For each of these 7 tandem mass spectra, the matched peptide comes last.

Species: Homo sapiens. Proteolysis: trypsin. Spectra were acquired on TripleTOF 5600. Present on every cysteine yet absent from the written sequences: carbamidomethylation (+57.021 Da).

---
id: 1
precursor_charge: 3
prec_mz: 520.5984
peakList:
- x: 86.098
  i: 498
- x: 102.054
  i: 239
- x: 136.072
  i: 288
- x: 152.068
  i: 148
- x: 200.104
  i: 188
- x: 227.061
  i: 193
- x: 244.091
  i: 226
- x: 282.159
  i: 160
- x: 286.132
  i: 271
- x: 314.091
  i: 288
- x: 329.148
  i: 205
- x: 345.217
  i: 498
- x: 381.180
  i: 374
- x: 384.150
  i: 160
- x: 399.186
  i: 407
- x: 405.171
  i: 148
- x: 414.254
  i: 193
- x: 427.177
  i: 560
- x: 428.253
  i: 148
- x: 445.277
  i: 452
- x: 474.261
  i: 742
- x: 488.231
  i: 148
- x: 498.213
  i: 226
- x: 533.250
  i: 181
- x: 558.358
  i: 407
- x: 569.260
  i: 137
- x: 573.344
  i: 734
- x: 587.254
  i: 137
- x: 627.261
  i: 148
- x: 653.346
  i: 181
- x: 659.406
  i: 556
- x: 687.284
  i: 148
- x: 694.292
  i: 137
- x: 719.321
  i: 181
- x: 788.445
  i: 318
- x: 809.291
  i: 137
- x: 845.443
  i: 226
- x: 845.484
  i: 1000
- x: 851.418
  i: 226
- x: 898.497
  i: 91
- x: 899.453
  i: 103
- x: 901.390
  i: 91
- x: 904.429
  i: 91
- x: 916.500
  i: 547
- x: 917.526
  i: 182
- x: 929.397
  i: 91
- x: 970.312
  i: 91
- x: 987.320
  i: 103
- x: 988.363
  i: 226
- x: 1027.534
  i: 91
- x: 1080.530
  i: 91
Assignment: EDSLAQAGETINALK
ID confidence: good
Calculated mass: 1558.7839 Da | Bonds covered: 6 of 14 | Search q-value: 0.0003 | Order taken from the database: E1-Q6, N12-K15
Ions assigned: imm L/I = 86.098 | a1 = 102.054 | AQ internal = 200.104 | b4-H2O = 427.177 | y4-NH3 = 428.253 | y4 = 445.277 | b5-H2O = 498.213 | y5 = 558.358 | b6-NH3 = 627.261 | y6 = 659.406 | y7 = 788.445 | y8 = 845.484 | y9-H2O = 898.497 | b9 = 901.390 | y9 = 916.500 | y10-NH3 = 1027.534

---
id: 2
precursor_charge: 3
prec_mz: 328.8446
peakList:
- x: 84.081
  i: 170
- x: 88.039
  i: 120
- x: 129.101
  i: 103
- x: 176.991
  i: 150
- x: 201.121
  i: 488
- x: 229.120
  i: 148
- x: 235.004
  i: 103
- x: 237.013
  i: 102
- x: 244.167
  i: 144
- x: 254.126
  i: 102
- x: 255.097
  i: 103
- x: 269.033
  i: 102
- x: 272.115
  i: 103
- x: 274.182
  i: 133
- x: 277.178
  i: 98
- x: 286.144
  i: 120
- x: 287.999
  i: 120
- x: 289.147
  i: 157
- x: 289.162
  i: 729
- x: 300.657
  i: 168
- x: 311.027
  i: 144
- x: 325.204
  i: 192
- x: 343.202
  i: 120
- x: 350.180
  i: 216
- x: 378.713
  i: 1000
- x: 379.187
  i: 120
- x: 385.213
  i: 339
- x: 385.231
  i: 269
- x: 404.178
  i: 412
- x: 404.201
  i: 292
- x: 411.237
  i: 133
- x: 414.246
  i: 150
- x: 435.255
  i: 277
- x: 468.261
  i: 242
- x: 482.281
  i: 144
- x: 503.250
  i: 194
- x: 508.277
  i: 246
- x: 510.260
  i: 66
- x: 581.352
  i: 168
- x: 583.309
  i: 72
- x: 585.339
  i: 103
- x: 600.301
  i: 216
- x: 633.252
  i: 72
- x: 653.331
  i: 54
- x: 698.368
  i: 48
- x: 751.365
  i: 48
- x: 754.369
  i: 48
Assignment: DLRPVDNR
ID confidence: good
Calculated mass: 983.5148 Da | Bonds covered: 5 of 7 | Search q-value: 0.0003 | Order taken from the database: V5-D6, N7-R8
Ions assigned: a1 = 88.039 | a2 = 201.121 | b2 = 229.120 | y2 = 289.162 | y5 2+ = 300.657 | y6 2+ = 378.713 | b3 = 385.213 | y7 2+ = 435.255 | b4 = 482.281 | y4 = 503.250 | y5 = 600.301

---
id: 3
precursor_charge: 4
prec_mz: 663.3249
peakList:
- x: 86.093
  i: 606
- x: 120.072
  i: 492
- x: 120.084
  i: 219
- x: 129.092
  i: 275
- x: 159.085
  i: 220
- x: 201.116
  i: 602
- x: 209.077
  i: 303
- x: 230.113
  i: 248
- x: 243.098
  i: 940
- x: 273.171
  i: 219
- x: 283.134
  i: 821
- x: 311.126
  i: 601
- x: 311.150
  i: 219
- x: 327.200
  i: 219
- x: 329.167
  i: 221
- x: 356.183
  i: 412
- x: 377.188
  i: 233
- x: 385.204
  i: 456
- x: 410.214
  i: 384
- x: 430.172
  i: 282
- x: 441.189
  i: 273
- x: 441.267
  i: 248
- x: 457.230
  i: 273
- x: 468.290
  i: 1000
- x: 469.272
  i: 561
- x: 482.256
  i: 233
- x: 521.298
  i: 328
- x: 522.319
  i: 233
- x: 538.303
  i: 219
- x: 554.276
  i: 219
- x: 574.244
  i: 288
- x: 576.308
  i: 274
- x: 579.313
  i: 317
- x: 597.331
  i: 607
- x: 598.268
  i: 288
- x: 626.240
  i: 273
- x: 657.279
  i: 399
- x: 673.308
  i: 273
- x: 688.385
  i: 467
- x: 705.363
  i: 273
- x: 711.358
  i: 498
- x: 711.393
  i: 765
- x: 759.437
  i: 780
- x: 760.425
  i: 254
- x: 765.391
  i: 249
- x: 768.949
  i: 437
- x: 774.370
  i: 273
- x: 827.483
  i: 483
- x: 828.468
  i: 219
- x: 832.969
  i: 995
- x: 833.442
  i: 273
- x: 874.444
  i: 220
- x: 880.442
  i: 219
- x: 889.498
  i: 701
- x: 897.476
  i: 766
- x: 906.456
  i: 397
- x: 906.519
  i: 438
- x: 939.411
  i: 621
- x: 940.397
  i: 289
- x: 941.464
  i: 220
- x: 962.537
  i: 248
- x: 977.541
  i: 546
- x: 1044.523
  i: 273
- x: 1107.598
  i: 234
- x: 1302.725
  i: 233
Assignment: FYVPPTQEDGVDPVEAFAQNVLSK
ID confidence: good
Calculated mass: 2649.2962 Da | Bonds covered: 7 of 23 | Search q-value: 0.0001 | Order taken from the database: F1-V3, P4-T6, Q7-D12, P13-E15, Q19-K24
Ions assigned: imm F = 120.084 | b3 = 410.214 | y6 = 688.385 | b6 = 705.363 | y7 = 759.437 | y8 = 906.519 | y9 = 977.541 | y12 = 1302.725

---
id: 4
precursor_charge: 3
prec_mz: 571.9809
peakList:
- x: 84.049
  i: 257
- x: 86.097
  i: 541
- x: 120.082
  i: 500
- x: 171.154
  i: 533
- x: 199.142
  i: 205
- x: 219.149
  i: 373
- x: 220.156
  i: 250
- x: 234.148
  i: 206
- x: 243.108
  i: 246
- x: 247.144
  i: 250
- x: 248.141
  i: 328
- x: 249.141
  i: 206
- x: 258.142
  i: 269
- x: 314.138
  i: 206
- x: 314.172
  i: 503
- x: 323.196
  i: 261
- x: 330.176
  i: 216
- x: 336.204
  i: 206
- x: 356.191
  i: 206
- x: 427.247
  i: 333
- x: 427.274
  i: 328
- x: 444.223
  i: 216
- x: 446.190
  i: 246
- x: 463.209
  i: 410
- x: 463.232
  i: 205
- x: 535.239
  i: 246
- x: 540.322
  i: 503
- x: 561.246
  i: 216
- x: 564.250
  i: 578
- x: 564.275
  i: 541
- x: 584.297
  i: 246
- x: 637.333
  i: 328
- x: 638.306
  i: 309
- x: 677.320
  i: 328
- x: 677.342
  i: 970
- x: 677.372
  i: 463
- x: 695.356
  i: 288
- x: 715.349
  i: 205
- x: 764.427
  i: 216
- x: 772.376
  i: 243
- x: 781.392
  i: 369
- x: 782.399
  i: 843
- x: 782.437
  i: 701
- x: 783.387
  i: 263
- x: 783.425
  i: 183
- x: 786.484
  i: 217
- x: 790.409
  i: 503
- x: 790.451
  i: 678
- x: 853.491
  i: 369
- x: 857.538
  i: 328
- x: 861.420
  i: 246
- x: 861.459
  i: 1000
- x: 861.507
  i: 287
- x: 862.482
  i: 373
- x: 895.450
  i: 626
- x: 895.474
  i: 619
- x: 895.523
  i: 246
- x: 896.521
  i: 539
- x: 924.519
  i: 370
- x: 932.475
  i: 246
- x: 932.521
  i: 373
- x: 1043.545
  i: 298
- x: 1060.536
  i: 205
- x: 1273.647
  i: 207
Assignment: VVDLLNQAALITNDSK
ID confidence: firm
Calculated mass: 1712.9309 Da | Bonds covered: 9 of 15 | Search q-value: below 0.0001 | Order taken from the database: L5-Q7, I11-T12, N13-D14, S15-K16
Ions assigned: imm L/I = 86.097 | b2 = 199.142 | y2 = 234.148 | b3 = 314.172 | y6-H2O 2+ = 330.176 | LNQ internal = 356.191 | b4 = 427.247 | y4-NH3 = 446.190 | y4 = 463.209 | y6 = 677.342 | b7-H2O = 764.427 | b7 = 782.437 | b8 = 853.491 | y8 = 861.459 | a9 = 896.521 | b9 = 924.519 | y9 = 932.521 | y10-NH3 = 1043.545

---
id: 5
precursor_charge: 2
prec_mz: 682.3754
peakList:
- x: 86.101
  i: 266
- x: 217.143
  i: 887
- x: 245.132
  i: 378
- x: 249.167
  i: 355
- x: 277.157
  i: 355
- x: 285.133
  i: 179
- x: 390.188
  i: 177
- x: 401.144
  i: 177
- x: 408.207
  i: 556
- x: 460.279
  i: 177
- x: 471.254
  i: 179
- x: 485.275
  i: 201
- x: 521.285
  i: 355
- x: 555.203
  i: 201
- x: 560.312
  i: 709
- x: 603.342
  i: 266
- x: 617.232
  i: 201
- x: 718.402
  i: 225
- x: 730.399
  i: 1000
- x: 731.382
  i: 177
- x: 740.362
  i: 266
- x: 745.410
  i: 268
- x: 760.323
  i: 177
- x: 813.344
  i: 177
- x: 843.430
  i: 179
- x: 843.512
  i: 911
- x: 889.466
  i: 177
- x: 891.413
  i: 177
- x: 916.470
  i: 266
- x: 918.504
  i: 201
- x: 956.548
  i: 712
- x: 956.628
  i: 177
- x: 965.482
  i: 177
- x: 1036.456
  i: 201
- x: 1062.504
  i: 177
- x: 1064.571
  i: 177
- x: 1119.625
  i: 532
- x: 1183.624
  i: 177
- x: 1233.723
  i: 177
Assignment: MLYLIGLGLGDAK
ID confidence: good
Calculated mass: 1362.7581 Da | Bonds covered: 4 of 12 | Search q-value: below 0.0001 | Order taken from the database: M1-L2, Y3-L4, G6-L7, G8-K13
Ions assigned: b2 = 245.132 | b3-H2O = 390.188 | y5-H2O = 485.275 | b4 = 521.285 | y6 = 560.312 | y8 = 730.399 | b9-H2O = 956.548 | y11 = 1119.625

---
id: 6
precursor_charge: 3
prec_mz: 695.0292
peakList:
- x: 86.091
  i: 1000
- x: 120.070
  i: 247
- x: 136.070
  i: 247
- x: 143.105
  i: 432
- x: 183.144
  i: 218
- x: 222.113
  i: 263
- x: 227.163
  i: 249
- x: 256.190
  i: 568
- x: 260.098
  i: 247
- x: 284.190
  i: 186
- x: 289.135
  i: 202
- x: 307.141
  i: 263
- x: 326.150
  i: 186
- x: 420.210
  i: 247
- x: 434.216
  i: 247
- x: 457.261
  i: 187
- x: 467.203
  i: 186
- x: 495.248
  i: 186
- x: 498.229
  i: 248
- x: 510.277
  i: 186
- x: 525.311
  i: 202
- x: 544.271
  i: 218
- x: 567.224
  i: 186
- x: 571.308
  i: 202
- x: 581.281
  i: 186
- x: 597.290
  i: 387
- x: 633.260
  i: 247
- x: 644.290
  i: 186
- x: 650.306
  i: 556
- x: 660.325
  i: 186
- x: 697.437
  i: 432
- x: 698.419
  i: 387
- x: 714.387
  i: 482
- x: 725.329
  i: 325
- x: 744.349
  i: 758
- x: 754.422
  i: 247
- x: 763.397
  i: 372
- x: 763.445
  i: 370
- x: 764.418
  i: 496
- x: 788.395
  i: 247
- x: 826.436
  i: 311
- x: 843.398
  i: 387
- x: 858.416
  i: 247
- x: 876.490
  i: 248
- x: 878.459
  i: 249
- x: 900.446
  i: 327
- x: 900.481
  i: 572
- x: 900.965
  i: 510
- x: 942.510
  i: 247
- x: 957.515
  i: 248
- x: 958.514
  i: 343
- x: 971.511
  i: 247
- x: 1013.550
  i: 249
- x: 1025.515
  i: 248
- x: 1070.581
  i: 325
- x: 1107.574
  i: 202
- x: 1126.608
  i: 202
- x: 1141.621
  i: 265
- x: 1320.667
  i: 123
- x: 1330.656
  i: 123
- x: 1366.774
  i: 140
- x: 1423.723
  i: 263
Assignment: SRGRVCAIGIAPWGIVENK
ID confidence: good
Calculated mass: 2082.1157 Da | Bonds covered: 6 of 18 | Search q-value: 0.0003 | Order taken from the database: S1-R4, C6-I8, P12-K19
Ions assigned: b4 = 457.261 | b11 2+ = 571.308 | y14 2+ = 764.418 | b8 = 900.481 | y8 = 942.510 | b9 = 957.515 | y9 = 1013.550 | b10 = 1070.581 | y10 = 1126.608 | b11 = 1141.621

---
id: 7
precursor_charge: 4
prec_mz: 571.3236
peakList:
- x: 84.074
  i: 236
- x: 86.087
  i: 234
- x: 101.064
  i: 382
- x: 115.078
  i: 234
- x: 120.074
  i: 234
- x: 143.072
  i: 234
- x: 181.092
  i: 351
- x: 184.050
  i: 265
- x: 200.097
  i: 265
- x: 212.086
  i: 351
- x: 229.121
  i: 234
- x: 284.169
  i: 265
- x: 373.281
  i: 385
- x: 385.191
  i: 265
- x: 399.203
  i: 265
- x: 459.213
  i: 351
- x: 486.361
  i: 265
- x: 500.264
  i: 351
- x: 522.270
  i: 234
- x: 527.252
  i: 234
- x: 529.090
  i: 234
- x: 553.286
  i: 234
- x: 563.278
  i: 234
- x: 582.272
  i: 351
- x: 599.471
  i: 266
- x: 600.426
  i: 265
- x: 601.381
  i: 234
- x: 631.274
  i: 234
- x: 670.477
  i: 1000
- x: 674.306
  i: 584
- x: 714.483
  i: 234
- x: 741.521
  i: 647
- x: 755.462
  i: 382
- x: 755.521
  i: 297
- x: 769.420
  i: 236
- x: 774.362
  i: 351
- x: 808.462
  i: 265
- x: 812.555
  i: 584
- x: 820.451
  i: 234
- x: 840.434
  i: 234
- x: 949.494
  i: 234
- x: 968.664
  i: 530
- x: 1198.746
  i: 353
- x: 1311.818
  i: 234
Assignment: AASQSTQVPTITEGVAAALLLLK
ID confidence: good
Calculated mass: 2281.2893 Da | Bonds covered: 9 of 22 | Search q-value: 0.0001 | Order taken from the database: A1-Q7, P9-T10, T12-V15, A18-L19, L21-K23
Ions assigned: y3 = 373.281 | y4 = 486.361 | y6 = 670.477 | b7 = 674.306 | y7 = 741.521 | y15 2+ = 755.462 | y8 = 812.555 | y12 = 1198.746 | y13 = 1311.818